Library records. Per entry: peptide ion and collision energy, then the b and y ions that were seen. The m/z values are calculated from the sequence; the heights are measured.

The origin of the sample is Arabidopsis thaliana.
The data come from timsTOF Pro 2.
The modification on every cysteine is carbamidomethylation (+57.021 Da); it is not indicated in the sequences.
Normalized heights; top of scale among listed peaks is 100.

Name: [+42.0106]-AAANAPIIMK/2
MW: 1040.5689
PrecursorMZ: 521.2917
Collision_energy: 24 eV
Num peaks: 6
391.237 69 y3
601.374 100 y5
672.411 64 y6
786.454 66 y7
857.491 36 y8
928.528 43 y9

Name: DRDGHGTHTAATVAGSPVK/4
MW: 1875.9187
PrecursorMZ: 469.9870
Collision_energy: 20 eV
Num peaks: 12
343.234 50 y3
387.162 69 b3
487.287 85 y5
524.731 72 b10 2+
558.325 51 y6
560.250 48 b11 2+
581.243 59 b5
610.774 69 b12 2+
657.393 65 y7
660.308 100 b13 2+
758.441 11 y8
829.478 30 y9

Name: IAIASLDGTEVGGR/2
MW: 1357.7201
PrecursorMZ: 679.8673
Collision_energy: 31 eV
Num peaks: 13
298.213 46 b3
456.282 88 b5
569.366 50 b6
618.321 42 y6
675.342 67 y7
684.393 31 b7
790.369 100 y8
842.462 24 b9
903.453 87 y9
990.485 69 y10
1061.522 40 y11
1174.606 23 y12
1245.643 22 y13